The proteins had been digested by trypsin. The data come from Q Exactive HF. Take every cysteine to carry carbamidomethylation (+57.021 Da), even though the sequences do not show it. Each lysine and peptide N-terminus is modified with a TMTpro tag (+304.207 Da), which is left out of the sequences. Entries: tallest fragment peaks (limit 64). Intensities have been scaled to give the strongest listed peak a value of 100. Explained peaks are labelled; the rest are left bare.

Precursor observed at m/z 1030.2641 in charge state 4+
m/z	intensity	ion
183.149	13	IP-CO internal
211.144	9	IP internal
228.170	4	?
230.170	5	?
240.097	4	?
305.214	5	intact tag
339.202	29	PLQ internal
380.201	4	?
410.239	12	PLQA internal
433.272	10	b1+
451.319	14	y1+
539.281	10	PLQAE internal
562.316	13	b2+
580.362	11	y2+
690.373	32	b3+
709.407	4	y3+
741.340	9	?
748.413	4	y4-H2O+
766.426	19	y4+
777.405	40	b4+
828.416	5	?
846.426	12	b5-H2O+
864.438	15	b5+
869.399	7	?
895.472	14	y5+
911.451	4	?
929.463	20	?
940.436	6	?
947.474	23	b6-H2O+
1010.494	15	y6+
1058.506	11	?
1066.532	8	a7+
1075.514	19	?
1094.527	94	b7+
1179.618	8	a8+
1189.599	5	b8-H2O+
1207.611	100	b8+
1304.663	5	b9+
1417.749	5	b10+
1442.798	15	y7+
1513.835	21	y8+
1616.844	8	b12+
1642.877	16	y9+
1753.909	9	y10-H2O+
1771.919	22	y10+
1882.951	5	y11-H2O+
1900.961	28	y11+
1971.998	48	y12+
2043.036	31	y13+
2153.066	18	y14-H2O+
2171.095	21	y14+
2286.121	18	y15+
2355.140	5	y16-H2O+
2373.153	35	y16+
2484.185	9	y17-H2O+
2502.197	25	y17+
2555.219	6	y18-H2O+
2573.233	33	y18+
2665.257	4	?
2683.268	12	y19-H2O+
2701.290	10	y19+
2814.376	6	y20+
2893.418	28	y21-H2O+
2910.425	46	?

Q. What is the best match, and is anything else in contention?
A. QEQSSTEIPLQAESDQAAEEEAKDEGEEK [99%]

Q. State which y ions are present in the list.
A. y1, y2, y3, y4, y5, y6, y7, y8, y9, y10, y11, y12, y13, y14, y15, y16, y17, y18, y19 and y20.

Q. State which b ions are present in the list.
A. b1, b2, b3, b4, b5, b7, b8, b9, b10 and b12.